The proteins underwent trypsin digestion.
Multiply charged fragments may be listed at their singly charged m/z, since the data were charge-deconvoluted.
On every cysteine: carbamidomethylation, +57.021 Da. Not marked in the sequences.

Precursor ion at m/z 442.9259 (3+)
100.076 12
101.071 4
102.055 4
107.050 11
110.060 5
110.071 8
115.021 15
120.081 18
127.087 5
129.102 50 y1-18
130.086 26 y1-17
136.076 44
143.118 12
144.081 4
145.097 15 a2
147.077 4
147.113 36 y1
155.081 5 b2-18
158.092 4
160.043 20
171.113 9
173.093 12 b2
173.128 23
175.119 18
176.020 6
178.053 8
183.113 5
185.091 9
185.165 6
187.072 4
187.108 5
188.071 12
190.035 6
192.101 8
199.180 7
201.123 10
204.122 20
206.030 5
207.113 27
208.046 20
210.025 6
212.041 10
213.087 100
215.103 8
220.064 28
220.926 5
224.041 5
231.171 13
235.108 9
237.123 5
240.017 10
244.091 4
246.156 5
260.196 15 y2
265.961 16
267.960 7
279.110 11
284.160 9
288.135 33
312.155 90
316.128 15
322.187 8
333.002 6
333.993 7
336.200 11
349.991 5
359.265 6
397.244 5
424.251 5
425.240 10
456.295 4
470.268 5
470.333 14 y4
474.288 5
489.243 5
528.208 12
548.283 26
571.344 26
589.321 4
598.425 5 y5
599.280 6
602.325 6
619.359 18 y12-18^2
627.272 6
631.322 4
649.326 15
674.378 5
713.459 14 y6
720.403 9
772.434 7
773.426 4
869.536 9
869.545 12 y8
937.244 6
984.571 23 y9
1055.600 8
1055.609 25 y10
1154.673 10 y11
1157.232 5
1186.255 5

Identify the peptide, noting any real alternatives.
- ATVADGVDKPLLK | 99%

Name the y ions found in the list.
y1, y2, y4, y5, y6, y8, y9, y10 and y11.

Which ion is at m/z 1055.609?
The ion at m/z 1055.609 is y10, corresponding to the last 10 residues (ADGVDKPLLK), charge 1+.

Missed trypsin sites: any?
No missed sites.